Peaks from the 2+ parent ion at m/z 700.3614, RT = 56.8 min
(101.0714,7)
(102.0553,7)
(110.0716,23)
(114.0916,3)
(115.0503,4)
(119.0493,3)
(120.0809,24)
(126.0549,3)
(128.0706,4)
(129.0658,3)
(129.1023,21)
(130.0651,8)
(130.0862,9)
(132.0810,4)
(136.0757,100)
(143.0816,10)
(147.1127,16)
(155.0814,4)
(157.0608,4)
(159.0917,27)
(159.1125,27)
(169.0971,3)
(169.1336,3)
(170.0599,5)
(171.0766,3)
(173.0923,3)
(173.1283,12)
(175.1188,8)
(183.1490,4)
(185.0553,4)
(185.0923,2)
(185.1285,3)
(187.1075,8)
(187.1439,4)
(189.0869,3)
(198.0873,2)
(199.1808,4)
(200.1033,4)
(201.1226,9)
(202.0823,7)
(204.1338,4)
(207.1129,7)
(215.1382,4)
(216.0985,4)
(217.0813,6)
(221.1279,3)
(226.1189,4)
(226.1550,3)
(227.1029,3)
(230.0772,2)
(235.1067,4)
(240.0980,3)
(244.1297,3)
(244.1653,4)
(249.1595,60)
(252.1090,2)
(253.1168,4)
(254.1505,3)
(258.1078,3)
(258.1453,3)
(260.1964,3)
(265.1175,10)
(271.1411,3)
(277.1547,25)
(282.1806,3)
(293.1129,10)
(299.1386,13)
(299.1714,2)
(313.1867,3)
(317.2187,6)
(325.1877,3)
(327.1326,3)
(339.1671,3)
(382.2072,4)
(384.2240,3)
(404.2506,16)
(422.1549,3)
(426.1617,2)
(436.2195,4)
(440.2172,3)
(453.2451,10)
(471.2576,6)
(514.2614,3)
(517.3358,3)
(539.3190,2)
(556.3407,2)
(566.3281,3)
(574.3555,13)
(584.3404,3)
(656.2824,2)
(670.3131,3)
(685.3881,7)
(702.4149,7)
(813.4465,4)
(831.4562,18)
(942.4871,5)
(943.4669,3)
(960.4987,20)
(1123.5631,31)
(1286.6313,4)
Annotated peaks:
mz,ion
147.11,y(1) +K
260.20,y(2) +L
317.22,y(3) +G
404.25,y(4) +S
517.34,y(5) +L
574.36,y(6) +G
702.41,y(7) +Q
831.46,y(8) +E
960.50,y(9) +E
1123.56,y(10) +Y
1286.63,y(11) +Y
277.15,b(2) +LY
440.22,b(3) +Y
129.10,y(1)-H2O
130.09,y(1)-NH3
556.34,y(6)-H2O
685.39,y(7)-NH3
813.45,y(8)-H2O
942.49,y(9)-H2O
943.47,y(9)-NH3
249.16,a(2)
173.13,int(LS-CO)
201.12,int(LS)
240.10,int(EQ-H2O)
258.11,int(EQ)
258.15,int(GLS)
265.12,int(YE-CO)
293.11,int(YE)
299.14,int(YY-CO)
299.17,int(QGL)
327.13,int(YY)
422.15,int(YEE)
101.07,Imm-Q
102.06,Imm-E
136.08,Imm-Y
Peptide call: LYYEEQGLSGLK [confident]
Modifications: none | Molecular formula: C64H98N14O21 | Theoretical neutral mass: 1398.7031 Da | Precursor error: +3.7 ppm | Explained intensity: 58% | Backbone bonds with an ion: 11 of 11 | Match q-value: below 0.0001 | Protein match: RE45108p (Dmel\CG4611, Q9VRJ7) | Residues: 629-640 | Organism: Drosophila melanogaster | Order not fixed by the main ion series: none

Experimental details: This one is from Drosophila melanogaster. Digest: trypsin. Spectra from Q Exactive, fragmentation method HCD.